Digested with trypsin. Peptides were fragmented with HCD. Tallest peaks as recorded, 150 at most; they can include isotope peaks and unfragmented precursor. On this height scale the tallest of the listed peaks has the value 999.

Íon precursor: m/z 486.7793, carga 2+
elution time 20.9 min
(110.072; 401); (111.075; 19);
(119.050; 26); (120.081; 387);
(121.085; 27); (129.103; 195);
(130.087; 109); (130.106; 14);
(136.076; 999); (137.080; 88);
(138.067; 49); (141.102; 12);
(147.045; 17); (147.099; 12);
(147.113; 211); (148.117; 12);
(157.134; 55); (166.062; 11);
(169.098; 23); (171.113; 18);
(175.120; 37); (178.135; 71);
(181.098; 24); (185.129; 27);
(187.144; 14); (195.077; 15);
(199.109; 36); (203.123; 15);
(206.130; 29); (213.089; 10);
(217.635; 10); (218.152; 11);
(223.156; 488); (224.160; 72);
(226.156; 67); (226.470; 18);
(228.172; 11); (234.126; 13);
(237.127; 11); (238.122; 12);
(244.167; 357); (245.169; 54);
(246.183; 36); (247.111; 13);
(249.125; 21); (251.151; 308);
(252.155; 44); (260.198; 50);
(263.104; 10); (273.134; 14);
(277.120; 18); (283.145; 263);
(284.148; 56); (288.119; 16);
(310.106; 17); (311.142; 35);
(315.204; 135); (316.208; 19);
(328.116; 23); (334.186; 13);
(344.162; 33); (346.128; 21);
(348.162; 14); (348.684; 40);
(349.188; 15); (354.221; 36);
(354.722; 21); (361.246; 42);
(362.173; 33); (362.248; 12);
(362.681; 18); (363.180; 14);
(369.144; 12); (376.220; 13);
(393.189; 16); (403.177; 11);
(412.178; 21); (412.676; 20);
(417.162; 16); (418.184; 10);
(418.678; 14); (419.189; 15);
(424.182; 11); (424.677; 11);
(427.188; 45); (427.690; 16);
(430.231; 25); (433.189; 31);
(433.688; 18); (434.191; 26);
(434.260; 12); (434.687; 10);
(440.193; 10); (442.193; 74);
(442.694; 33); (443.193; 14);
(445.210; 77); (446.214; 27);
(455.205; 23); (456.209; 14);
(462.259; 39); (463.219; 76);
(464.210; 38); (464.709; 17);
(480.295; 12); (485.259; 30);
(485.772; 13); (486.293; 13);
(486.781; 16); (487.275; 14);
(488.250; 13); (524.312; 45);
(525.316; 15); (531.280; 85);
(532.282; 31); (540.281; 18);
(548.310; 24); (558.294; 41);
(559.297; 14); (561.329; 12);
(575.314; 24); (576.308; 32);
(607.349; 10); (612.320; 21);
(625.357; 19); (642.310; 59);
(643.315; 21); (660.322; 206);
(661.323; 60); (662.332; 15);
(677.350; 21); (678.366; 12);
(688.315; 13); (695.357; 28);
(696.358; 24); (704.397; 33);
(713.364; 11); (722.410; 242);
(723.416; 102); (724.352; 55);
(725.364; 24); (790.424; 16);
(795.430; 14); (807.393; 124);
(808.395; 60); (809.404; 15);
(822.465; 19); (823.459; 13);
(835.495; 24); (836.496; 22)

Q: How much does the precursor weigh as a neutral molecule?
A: Subtract 1.00728 from the m/z and multiply the result by 2: 971.544 Da.

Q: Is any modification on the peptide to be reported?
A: No modifications to list.

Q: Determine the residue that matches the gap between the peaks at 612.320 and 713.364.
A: The residue mass of threonine (T) is 101.048, which matches the gap of 101.044.

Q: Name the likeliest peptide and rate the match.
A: HLPTYTLK
Match confidence: firm, 99%
Close rivals: none close

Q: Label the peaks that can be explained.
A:
mz,ion
110.072,H immonium
111.075,H immonium isotope
129.103,y1-H2O
130.087,y1-NH3
130.106,y1-H2O isotope
136.076,Y immonium
137.080,Y immonium isotope
147.113,y1
148.117,y1 isotope
171.113,PT-CO internal
181.098,PT-H2O internal
199.109,PT internal
223.156,a2
224.160,a2 isotope
251.151,b2
252.155,b2 isotope
260.198,y2
344.162,PTY-H2O internal
361.246,y3
362.173,PTY internal
362.248,y3 isotope
463.219,PTYT internal
486.781,precursor++
524.312,y4
525.316,y4 isotope
576.308,PTYTL internal
607.349,y5-H2O
612.320,b5
625.357,y5
695.357,b6-H2O
696.358,b6-H2O isotope
704.397,y6-H2O
713.364,b6
722.410,y6
723.416,y6 isotope
835.495,y7
836.496,y7 isotope
Likely interfering peptide: YFETDAPK/2 at m/z 485.73, with y2 244.167, b2 311.142, y3 315.204, y4 430.231, y5 531.280, y6 660.322, y7 807.393